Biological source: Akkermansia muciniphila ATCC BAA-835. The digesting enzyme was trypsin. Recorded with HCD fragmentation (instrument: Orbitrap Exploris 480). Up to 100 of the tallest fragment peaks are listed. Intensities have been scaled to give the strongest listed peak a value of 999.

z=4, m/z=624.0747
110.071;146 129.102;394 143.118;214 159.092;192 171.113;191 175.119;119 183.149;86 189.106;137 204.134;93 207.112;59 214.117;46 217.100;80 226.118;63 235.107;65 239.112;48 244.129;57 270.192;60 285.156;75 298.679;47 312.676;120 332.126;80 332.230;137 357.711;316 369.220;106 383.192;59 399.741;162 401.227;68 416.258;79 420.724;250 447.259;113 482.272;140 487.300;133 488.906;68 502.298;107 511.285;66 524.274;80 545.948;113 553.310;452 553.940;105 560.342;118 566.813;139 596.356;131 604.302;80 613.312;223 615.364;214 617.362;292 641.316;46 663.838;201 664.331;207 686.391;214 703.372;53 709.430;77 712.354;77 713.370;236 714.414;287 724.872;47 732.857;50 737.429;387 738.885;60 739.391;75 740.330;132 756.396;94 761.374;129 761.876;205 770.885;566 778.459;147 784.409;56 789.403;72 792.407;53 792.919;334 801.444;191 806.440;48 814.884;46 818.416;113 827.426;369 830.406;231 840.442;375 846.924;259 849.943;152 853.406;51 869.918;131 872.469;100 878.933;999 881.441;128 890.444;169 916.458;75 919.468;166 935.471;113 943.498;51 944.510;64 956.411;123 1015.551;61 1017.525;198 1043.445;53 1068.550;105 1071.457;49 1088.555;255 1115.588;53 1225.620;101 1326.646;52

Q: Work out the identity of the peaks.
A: y2 +GK (204.13); y3 +K (332.23); y4 +D (447.26); y5 +L (560.34); y6 +G (617.36); y7 +P (714.41); y7(2+) (357.71); y8 +S (801.44); y8(2+) (401.23); y10 +TD (1017.53); y11 +A (1088.56); y12 +H (1225.62); y12(2+) (613.31); y13(2+) +T (663.84); y14(2+) +V (713.37); y15(2+) +D (770.89); y16(2+) +I (827.43); y17(2+) +C (878.93); y18(2+) +I (935.47); b2 +LR (270.19); b4 +PD (482.27); b5 +A (553.31); b6(2+) +A (312.68); b7 +I (737.43); b7(2+) (369.22); b8 +C (840.44); b8(2+) (420.72); b10 +ID (1068.55); b13(2+) +VTH (703.37); b14(2+) +A (738.89); b15(2+) +T (789.40); b16(2+) +D (846.92); b17(2+) +S (890.44); y1-H2O (129.10); y12-H2O(2+) (604.30); y15-H2O(2+) (761.88); y16-H2O(2+) (818.42); y17-H2O(2+) (869.92); b3-H2O(2+) (175.12); b17-H2O(2+) (881.44); IC-CO internal (189.11); IC internal (217.10); TH internal (239.11); DK internal (244.13); CID internal (332.13); PGLD internal (383.19); PGLDK internal (511.29); imm H (110.07); b14(2+) M+1 (739.39)

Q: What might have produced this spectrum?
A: LRPDAAICIDVTHATDSPGLDKGK
Confidence: 0.99
Likely also present: AVNPENKTAAWAQALQR, 3+, precursor 623.33. Ions: b2 (171.11); b3 (285.16); y3 (416.26); y4 (487.30); y6 (686.39); y7 (872.47)